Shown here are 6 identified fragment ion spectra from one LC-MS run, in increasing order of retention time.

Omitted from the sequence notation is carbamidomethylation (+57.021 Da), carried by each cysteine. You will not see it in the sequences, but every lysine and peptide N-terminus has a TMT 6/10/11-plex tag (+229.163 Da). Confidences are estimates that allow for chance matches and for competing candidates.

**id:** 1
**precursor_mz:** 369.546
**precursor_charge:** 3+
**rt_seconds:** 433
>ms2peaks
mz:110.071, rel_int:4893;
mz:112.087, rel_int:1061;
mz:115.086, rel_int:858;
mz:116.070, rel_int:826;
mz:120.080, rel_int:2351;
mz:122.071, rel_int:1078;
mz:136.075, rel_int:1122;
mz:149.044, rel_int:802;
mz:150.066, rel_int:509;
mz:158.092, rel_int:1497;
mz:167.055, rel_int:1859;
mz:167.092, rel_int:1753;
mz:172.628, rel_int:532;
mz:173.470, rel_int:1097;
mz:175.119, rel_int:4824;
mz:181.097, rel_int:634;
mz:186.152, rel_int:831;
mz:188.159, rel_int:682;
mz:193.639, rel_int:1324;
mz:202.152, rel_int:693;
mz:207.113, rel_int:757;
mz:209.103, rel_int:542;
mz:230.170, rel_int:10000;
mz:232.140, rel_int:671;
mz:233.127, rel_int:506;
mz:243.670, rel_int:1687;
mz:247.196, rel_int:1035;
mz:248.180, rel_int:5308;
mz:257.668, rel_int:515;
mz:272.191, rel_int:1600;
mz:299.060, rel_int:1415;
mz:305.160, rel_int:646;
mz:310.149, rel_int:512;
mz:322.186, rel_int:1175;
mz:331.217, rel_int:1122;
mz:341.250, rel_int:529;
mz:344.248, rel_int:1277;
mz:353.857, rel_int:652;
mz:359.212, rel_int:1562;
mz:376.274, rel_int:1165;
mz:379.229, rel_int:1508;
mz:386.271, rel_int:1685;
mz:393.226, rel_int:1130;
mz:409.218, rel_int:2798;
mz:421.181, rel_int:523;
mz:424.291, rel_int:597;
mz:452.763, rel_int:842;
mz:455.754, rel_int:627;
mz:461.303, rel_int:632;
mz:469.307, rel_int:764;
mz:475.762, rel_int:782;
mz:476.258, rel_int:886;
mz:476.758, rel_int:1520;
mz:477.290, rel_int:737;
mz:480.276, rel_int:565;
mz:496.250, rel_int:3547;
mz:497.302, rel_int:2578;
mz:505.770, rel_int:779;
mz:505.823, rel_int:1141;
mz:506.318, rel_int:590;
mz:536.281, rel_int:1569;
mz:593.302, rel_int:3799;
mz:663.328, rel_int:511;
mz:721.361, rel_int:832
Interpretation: RQPSSFR [0.99]
Mods: only the fixed ones
Molecular formula: C45[13C]4H80N15[15N]O13
Protein match: GST C-terminal domain-containing protein (CTHT_0030670, G0S446)
Neutral mass: 1105.616 Da
Order not fixed by the main ion series: none
Annotation: 175.119 y1, 322.186 y2, 409.218 y3, 496.250 y4, 593.302 y5, 721.361 y6, 386.271 b1, 193.639 b1++, 257.668 b2++, 393.226 b5++, 158.092 y1-NH3, 305.160 y2-NH3, 497.302 b2-NH3, 112.087 immonium R-NH3, 120.080 immonium F, 230.170 tag ion

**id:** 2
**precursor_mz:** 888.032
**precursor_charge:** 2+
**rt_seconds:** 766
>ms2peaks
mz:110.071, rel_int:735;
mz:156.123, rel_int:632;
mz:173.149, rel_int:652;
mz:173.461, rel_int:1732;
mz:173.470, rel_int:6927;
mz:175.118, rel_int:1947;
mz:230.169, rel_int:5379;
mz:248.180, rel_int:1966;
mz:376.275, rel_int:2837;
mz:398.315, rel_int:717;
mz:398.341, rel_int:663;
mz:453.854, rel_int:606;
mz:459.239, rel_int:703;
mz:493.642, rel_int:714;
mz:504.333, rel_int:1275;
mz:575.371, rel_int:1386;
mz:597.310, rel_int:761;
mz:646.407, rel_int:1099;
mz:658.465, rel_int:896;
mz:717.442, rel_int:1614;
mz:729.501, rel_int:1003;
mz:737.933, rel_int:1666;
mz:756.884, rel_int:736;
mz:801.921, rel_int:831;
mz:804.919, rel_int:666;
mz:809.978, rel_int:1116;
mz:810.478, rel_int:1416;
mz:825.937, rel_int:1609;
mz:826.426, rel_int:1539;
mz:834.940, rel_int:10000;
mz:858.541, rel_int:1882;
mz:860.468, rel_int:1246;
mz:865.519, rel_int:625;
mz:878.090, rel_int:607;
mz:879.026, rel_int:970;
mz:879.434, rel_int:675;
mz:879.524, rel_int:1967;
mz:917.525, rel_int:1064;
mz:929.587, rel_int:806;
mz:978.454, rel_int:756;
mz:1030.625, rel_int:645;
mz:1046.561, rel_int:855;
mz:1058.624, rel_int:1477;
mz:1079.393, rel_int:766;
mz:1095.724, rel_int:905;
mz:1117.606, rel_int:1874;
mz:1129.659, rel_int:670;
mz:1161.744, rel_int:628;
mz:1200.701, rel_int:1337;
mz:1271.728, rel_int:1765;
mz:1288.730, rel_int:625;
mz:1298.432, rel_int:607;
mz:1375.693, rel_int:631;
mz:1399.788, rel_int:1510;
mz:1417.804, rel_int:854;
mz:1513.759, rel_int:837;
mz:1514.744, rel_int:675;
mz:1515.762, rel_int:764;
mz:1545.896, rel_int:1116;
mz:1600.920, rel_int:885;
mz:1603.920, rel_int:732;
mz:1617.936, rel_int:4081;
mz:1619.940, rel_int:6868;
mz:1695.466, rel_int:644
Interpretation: AKAEAEAAAQK [0.99]
Mods: only the fixed ones
Molecular formula: C69[13C]12H138N17[15N]3O23
Protein match: Eukaryotic translation initiation factor 3 subunit J (HCR1, G0S3T4)
Neutral mass: 1774.049 Da
Order not fixed by the main ion series: none
Annotation: 376.275 y1, 504.333 y2, 575.371 y3, 646.407 y4, 717.442 y5, 917.525 y7, 1046.561 y8, 1117.606 y9, 737.933 y10++, 658.465 b2, 729.501 b3, 858.541 b4, 929.587 b5, 1058.624 b6, 1129.659 b7, 1200.701 b8, 1271.728 b9, 1399.788 b10, 1030.625 a6, 879.026 prec-H2O++, 879.524 prec-NH3++, 230.169 tag ion

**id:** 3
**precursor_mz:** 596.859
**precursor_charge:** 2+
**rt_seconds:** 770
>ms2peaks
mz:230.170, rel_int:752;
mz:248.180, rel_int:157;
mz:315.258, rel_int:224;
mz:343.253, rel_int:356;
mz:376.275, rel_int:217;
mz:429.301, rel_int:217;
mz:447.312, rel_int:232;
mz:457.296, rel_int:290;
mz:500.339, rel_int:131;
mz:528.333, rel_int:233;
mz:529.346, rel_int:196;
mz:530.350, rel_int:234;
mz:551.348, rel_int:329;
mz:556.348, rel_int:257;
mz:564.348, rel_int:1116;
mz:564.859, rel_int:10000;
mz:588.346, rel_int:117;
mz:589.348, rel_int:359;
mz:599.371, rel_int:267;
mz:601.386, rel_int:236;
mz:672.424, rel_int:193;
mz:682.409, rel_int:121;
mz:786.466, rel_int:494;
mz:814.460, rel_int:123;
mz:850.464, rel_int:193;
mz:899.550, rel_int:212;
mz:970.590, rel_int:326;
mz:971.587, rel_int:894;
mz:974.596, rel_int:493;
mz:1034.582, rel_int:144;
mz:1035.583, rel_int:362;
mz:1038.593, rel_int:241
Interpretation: LNAAM(+15.99)AK [0.90]
Mods: oxidation on M5
Molecular formula: C46[13C]8H95N11[15N]2O14S
Protein match: S-adenosylmethionine synthase (CTHT_0009260, G0S098)
Neutral mass: 1191.703 Da
Order not fixed by the main ion series: none
Annotation: 376.275 y1, 447.312 y2, 850.464 y6, 343.253 b1, 457.296 b2, 528.333 b3, 599.371 b4, 530.350 y3-CH4SO, 601.386 y4-CH4SO, 672.424 y5-CH4SO, 786.466 y6-CH4SO, 682.409 b5-CH4SO, 315.258 a1, 429.301 a2, 500.339 a3, 564.859 prec-CH4SO++, 588.346 prec-NH3++, 230.170 tag ion

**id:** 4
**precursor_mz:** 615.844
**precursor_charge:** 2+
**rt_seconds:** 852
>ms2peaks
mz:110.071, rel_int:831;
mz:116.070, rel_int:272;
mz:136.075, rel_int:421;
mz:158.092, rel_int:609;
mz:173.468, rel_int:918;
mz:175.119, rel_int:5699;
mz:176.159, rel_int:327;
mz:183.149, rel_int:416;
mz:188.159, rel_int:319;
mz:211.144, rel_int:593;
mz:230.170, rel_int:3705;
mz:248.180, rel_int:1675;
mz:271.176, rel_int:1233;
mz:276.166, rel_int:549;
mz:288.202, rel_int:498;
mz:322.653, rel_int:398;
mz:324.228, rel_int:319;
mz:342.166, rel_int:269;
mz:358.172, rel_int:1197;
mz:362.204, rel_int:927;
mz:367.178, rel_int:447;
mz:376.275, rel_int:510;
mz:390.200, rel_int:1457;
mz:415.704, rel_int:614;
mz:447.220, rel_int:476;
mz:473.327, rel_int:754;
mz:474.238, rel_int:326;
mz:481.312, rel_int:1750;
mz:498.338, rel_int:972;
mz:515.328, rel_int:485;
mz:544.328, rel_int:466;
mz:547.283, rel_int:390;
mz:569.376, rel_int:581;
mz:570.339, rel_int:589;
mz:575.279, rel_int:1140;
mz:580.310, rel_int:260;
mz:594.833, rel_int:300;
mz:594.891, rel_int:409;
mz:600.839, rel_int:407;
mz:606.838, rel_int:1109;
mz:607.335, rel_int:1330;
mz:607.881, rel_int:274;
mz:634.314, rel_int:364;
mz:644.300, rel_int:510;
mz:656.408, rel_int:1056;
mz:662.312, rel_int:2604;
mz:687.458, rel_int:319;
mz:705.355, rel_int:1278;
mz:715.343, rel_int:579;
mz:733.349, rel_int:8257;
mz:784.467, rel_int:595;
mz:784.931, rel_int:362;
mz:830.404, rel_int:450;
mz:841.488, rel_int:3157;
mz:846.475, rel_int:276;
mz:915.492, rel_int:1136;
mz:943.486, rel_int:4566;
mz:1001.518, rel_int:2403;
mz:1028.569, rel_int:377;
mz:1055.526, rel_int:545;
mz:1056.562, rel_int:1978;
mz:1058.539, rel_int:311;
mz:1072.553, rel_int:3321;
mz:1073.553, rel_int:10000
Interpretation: CGQSAPLLR [0.99]
Mods: only the fixed ones
Molecular formula: C49[13C]4H92N15[15N]O15S
Protein match: Putative very-long-chain protein (CTHT_0040520, G0SA02)
Neutral mass: 1229.673 Da
Order not fixed by the main ion series: none
Annotation: 175.119 y1, 288.202 y2, 498.338 y4, 569.376 y5, 656.408 y6, 784.467 y7, 841.488 y8, 390.200 b1, 447.220 b2, 575.279 b3, 662.312 b4, 733.349 b5, 830.404 b6, 943.486 b7, 1056.562 b8, 158.092 y1-NH3, 271.176 y2-NH3, 481.312 y4-NH3, 644.300 b4-H2O, 715.343 b5-H2O, 362.204 a1, 547.283 a3, 634.314 a4, 705.355 a5, 915.492 a7, 1028.569 a8, 606.838 prec-H2O++, 607.335 prec-NH3++, 183.149 int. PL-CO, 211.144 int. PL, 324.228 int. PLL, 230.170 tag ion

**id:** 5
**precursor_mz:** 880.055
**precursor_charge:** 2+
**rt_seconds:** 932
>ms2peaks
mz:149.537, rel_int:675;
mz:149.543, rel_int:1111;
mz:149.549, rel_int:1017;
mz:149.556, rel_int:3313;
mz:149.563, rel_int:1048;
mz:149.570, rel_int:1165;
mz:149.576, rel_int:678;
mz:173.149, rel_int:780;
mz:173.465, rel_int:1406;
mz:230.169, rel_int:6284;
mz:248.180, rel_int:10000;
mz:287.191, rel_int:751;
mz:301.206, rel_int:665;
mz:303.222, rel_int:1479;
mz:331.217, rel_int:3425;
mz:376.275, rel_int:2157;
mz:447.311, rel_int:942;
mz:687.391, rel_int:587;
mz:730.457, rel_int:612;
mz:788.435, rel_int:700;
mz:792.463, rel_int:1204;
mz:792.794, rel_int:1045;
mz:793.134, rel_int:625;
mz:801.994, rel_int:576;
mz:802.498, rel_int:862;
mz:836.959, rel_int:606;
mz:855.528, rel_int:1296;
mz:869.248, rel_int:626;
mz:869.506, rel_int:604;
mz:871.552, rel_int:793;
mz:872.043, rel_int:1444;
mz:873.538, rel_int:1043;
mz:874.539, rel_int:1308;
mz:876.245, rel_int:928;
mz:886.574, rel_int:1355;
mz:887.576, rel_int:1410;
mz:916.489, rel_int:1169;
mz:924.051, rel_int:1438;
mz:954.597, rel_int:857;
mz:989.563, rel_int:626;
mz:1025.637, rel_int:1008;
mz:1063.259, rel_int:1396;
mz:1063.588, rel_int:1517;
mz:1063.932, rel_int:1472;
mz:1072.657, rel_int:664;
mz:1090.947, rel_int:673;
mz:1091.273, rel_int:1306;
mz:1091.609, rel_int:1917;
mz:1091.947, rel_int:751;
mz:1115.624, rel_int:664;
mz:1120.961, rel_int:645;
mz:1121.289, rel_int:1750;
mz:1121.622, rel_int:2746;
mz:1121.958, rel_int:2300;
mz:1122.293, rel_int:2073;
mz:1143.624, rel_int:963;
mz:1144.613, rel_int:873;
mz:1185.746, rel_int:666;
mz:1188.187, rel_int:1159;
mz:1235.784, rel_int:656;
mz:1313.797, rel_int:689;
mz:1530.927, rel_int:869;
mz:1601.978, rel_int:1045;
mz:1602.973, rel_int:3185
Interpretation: ALKDANLQAK [0.90]
Mods: only the fixed ones
Molecular formula: C70[13C]12H142N17[15N]3O21
Protein match: Iron-sulfur cluster biogenesis chaperone, mitochondrial (CTHT_0033740, G0S5V3)
Neutral mass: 1758.095 Da
Order not fixed by the main ion series: L2-D4, N6-Q8
Annotation: 376.275 y1, 447.311 y2, 802.498 y5, 873.538 y6, 301.206 b1, 886.574 b4, 230.169 tag ion, 887.576 b4 isotope

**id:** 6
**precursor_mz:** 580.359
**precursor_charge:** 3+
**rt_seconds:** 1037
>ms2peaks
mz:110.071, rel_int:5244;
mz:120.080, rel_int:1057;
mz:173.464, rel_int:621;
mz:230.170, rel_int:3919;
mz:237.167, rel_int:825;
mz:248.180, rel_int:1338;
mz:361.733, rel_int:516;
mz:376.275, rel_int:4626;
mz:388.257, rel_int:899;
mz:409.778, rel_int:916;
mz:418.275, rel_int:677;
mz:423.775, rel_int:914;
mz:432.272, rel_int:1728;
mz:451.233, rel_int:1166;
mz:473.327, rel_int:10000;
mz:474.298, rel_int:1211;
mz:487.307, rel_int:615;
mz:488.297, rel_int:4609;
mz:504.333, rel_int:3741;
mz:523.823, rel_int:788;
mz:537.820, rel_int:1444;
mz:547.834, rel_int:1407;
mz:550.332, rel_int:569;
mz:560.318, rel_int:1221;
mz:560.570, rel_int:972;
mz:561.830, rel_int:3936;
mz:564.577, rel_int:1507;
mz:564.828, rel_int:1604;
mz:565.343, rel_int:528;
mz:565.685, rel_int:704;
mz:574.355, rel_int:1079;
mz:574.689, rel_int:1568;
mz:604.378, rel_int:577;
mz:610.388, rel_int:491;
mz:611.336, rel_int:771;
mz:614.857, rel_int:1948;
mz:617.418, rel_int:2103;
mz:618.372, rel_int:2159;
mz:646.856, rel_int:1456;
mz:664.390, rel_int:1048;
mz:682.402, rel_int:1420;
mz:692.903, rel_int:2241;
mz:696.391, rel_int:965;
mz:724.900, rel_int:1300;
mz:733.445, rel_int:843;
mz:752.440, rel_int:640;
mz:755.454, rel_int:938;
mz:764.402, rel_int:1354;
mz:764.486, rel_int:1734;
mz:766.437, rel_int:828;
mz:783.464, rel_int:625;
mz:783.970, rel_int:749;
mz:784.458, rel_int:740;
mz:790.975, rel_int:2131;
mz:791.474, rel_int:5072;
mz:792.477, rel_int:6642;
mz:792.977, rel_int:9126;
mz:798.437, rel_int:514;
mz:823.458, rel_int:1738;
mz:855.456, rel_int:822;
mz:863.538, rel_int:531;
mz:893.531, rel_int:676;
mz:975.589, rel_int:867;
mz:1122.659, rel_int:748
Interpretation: KTSAEFLQK [0.99]
Mods: only the fixed ones
Molecular formula: C71[13C]12H138N15[15N]3O21
Protein match: V-type proton ATPase subunit C (CTHT_0059350, G0SEQ7)
Neutral mass: 1738.055 Da
Order not fixed by the main ion series: K1-S3
Annotation: 376.275 y1, 504.333 y2, 617.418 y3, 764.486 y4, 893.531 y5, 388.257 b3++, 423.775 b4++, 975.589 b5, 488.297 b5++, 1122.659 b6, 561.830 b6++, 618.372 b7++, 682.402 b8++, 487.307 y2-NH3, 574.355 prec-H2O+++, 574.689 prec-NH3+++, 120.080 immonium F, 230.170 tag ion

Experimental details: Species sampled: Thermochaetoides thermophila. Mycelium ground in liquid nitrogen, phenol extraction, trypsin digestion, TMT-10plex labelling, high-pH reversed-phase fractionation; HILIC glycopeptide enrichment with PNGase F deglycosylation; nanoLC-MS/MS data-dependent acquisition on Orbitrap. The sample: strain: CGMCC 3.17990; material: mycelium; medium: CCM medium; time: 3 days growth; temperature: 30, 50 and 55 °C mixed in one TMT set; fraction: 17. The enzyme used for digestion was trypsin. The peptide ions were fragmented by HCD; the mass spectrometer was Q Exactive Plus.